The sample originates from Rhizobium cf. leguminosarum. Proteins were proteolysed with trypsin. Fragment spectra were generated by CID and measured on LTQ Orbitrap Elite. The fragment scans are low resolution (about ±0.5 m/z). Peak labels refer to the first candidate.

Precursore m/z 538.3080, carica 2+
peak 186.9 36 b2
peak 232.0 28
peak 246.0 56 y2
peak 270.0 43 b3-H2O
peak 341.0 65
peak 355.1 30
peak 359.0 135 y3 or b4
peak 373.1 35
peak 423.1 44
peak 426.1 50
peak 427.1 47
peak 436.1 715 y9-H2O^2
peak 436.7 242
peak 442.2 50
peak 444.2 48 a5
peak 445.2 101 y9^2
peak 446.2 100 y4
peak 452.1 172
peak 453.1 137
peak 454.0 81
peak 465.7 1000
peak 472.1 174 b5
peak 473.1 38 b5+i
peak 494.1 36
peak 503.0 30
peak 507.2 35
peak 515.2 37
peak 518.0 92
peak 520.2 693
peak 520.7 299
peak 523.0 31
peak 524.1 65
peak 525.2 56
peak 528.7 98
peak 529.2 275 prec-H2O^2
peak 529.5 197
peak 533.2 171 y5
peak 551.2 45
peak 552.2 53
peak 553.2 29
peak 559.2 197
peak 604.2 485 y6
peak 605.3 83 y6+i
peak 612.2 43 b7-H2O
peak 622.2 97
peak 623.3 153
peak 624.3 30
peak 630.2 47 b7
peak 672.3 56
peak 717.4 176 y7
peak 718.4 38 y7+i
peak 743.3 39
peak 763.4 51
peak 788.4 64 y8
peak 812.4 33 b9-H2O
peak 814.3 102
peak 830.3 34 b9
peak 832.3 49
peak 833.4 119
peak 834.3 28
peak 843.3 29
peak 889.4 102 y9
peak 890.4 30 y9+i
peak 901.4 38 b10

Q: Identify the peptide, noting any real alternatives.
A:
* VSTALASSLAR (prob. 99%)